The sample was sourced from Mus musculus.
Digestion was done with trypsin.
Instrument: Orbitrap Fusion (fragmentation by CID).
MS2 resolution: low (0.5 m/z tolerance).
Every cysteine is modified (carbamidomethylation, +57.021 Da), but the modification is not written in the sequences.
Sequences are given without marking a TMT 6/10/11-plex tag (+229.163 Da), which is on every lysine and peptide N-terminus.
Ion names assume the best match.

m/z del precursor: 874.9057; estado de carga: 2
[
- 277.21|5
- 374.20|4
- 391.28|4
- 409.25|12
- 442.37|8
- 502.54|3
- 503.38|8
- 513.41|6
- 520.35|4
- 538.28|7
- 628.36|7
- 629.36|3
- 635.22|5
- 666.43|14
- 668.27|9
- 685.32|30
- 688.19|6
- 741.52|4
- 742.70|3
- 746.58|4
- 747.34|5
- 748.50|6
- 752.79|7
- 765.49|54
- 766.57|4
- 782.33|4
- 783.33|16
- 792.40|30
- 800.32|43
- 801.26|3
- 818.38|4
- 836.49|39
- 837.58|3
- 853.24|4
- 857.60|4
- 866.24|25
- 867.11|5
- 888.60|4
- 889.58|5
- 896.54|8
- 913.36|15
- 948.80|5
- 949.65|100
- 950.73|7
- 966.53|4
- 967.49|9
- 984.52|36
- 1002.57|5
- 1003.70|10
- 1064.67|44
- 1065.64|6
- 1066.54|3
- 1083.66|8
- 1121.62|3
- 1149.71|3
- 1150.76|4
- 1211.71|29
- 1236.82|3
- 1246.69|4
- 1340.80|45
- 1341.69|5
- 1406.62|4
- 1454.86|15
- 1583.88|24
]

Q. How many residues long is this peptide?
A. 12 residues in total.

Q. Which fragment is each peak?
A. 277.21 (y2-H2O), 391.28 (y3-H2O), 409.25 (y3), 503.38 (b2), 520.35 (y4-H2O), 538.28 (y4), 666.43 (b3), 668.27 (y5-NH3), 685.32 (y5), 748.50 (b4-NH3), 765.49 (b4), 766.57 (b4 isotope), 782.33 (y6-H2O), 783.33 (y6-NH3), 800.32 (y6), 801.26 (y6 isotope), 836.49 (b5), 837.58 (b5 isotope), 866.24 (parent-H2O++), 913.36 (y7), 949.65 (b6), 950.73 (b6 isotope), 966.53 (y8-H2O), 967.49 (y8-NH3), 984.52 (y8), 1064.67 (b7), 1083.66 (y9), 1211.71 (b8), 1246.69 (y10), 1340.80 (b9), 1341.69 (b9 isotope), 1406.62 (y11), 1454.86 (b10), 1583.88 (b11)

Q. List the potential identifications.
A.
  LCYVALDFENEM(ox): 0.99